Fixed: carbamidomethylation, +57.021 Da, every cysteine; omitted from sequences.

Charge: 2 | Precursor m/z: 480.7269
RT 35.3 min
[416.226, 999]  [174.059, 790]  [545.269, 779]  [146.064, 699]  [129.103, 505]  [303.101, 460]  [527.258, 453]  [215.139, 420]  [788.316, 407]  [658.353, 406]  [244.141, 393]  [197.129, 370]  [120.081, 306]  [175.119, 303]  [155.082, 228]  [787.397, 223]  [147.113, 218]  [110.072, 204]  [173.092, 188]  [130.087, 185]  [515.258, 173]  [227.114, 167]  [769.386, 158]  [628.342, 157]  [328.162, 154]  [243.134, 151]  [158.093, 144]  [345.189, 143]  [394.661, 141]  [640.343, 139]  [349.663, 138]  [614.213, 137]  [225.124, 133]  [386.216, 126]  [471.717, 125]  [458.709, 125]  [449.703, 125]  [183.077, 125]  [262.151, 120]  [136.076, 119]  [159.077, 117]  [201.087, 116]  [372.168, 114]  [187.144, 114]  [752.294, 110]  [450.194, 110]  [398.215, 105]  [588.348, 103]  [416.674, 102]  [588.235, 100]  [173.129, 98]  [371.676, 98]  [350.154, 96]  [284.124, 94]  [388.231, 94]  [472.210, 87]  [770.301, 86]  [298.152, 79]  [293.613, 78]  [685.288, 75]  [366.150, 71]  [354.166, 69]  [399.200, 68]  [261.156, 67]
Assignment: [+42.0106]-MELEPSGR 0.99
PTMs: acetylation on the N-terminus; Chemical formula: C39H65N11O15S; Intensity explained: 49%; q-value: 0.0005; From protein: Potassium channel, subfamily K, member 15 (Kcnk15, B2RVL1); Residues: 1-8
Peaks accounted for:
- a1, 146.06
- y1-NH3, 158.09
- b1, 174.06
- y1, 175.12
- internal-EL-CO, 215.14
- internal-EL-H2O, 225.12
- internal-EL, 243.13
- b2, 303.10
- y4-H2O, 398.22
- y4-NH3, 399.20
- y4, 416.23
- p-H2O++, 471.72
- p-NH3++, 472.21
- y5-H2O, 527.26
- y5, 545.27
- y6-H2O, 640.34
- y6, 658.35
- y7-H2O, 769.39
- y7, 787.40

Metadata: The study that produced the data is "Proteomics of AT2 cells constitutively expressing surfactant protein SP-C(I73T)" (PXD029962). The sample was obtained from Mus musculus. Conditions of this sample: strain: C57BL/6J; material: isolated lung alveolar type 2 cells; genotype: wild type (WT/CreERT). Proteins were cut into peptides with trypsin. The fragmentation method was HCD, and the measurements were made on Q Exactive HF.